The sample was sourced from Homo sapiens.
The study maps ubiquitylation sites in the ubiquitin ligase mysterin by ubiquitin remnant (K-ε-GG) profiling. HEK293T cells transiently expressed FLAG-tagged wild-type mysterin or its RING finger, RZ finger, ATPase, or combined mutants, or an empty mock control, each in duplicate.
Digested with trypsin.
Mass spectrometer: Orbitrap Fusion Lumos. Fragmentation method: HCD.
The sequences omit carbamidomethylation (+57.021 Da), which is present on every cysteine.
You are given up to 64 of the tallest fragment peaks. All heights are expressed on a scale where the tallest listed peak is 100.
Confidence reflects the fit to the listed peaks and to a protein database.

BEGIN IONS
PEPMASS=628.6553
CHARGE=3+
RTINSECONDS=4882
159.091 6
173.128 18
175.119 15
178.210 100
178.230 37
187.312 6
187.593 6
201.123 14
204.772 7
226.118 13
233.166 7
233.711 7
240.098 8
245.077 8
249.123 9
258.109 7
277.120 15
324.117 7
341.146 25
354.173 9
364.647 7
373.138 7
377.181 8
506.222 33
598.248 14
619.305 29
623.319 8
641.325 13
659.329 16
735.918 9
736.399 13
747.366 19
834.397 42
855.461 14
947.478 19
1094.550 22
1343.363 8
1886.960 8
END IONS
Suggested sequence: GIFETK(gg)FLSQIESDR, confident, 99%
Molecular formula: C83H130N22O28
Calculated monoisotopic mass: 1882.9425 Da
Precursor mass error: +0.8 ppm
Cleavages seen: 8 of 14
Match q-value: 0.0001
Explained peaks: y1 +R (175.119), y3 +SD (377.181), y4 +E (506.222), y5 +I (619.305), y6 +Q (747.366), y7 +S (834.397), y8 +L (947.478), y9 +F (1094.550)